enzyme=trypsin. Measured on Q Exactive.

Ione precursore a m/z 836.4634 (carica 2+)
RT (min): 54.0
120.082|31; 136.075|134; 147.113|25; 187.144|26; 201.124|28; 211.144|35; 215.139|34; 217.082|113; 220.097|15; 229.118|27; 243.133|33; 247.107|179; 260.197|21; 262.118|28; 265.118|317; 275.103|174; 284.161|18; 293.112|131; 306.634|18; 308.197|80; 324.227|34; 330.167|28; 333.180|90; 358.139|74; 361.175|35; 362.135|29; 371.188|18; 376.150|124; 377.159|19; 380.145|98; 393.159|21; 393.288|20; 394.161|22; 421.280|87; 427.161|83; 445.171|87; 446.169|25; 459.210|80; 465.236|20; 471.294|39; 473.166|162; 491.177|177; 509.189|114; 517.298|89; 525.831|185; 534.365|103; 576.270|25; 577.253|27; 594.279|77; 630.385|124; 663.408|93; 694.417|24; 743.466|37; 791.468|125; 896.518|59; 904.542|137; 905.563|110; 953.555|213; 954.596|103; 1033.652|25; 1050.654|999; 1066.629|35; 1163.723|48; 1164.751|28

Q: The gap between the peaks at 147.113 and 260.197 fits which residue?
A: Subtraction gives 113.084, which matches the residue mass of leucine or isoleucine (L/I) (113.084).

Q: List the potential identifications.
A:
* EYTDLPPLLLEQIK [almost certain, 99%]

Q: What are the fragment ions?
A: y1 +K 147.113, y2 +I 260.197, y4 +EQ 517.298, y5 +L 630.385, y6 +L 743.466, y9 +PPL 1050.654, y9 2+ 525.831, b2 +EY 293.112, b3 +T 394.161, b4 +D 509.189, b2-H2O 275.103, b3-H2O 376.150, b4-H2O 491.177, a2 265.118, int DL-CO 201.124, int LP 211.144, int LE-CO 215.139, int TD 217.082, int DL 229.118, int LE 243.133, int LPP 308.197, int PLL 324.227, int TDL 330.167, int YTD-H2O 362.135, int YTD 380.145, int LPPL 421.280, int PPLLL 534.365, int PPLLLE 663.408, int PLLLEQ 694.417, imm. Y 136.075